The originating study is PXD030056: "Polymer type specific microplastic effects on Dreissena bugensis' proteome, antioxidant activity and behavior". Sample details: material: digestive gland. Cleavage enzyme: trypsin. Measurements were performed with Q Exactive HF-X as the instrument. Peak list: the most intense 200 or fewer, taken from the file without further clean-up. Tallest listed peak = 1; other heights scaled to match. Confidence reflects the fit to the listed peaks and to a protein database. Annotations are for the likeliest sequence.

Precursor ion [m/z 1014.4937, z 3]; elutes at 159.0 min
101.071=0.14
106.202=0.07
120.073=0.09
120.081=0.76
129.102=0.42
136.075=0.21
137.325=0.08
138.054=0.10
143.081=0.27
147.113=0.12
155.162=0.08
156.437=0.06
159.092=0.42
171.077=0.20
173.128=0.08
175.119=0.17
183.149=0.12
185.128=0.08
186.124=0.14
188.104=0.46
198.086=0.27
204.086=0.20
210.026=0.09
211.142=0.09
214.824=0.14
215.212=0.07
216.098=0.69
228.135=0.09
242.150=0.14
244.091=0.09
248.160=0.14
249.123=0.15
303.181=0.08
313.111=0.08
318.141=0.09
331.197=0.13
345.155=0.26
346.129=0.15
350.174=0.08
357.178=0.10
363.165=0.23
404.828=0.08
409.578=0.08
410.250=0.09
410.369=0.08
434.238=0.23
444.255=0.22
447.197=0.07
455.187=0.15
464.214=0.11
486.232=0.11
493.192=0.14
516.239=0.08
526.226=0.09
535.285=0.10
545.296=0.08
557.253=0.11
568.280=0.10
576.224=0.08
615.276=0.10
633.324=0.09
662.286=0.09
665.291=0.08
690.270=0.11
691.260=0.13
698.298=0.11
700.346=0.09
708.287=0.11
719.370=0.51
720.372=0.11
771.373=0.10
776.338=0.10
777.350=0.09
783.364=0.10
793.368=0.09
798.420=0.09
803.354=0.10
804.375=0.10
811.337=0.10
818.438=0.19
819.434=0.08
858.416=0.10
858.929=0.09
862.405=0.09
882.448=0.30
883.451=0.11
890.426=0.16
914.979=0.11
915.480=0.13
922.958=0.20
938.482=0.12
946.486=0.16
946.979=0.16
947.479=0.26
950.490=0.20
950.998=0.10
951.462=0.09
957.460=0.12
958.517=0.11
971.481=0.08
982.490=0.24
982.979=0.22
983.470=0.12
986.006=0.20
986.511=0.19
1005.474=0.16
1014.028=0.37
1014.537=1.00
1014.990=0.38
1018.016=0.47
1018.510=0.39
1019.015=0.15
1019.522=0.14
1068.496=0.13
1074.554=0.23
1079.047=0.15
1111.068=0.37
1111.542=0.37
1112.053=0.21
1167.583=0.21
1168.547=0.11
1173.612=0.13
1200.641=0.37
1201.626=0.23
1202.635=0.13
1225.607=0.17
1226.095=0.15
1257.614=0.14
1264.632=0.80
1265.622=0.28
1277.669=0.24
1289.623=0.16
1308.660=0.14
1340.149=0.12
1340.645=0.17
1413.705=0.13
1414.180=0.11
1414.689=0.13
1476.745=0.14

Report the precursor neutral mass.
The value is 3040.459 Da, the product of (m/z − 1.00728) and 3.

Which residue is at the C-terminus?
Lysine (K)

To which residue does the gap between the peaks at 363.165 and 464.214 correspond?
Gap 101.049: threonine (T), residue mass 101.048.

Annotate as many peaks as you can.
y11 1264.632 | immonium F 120.081 | b2 216.098 | y6-CH4SO 719.370 | y20++ 1018.016 | a2 188.104 | immonium W 159.092 | y1-H2O 129.102 | y20++ isotope 1018.510 | y21++ 1111.068 | y7 882.448 | b2-H2O 198.086 | int(AA) 143.081 | b3-H2O 345.155 | y8-CH4SO 947.479 | y19++ 982.490 | y3 434.238 | b3 363.165 | y10 1167.583 | y19-CH4SO++ 950.490 | y20-CH4SO++ 986.006 | y7-CH4SO 818.438 | y20-CH4SO++ isotope 986.511 | y25++ isotope 1340.645 | y17++ 890.426 | y24++ 1289.623 | y20++ 2nd isotope 1019.015 | y21-CH4SO++ 1079.047 | int(TF) 249.123 | int(GK) 186.124 | y2 248.160 | int(FTED) 493.192 | y20++ 3rd isotope 1019.522 | int(ALG) 242.150 | y9 1068.496 | y26++ 1413.705 | b6-NH3 691.260 | y1 147.113 | y25++ 1340.149 | b6 708.287 | y7 isotope 883.451 | int(DLWA) 486.232 | y6-CH4SO isotope 720.372 | b6-H2O 690.270 | b4 464.214 | b7-H2O 803.354 | y19-CH4SO++ isotope 950.998 | y4 535.285 | y6 783.364 | int(ALGD) 357.178 | int(GDA) 244.091 | y7-CH4SO isotope 819.434 | b5-NH3 576.224 | int(TFT) 350.174 | int(AL) 185.128

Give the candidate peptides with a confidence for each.
NTFTEDLWAALGDASGKPVGEVM[+15.9949]TTWTK - almost certain, 99%

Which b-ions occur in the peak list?
b2, b3, b4 and b6.

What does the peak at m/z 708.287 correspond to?
The peak at m/z 708.287 comes from b6, that is, the first 6 residues (NTFTED), charge 1+.

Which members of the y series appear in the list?
y1, y2, y3, y4, y6, y7, y9, y10, y11, y17, y19, y20, y21, y24, y25 and y26.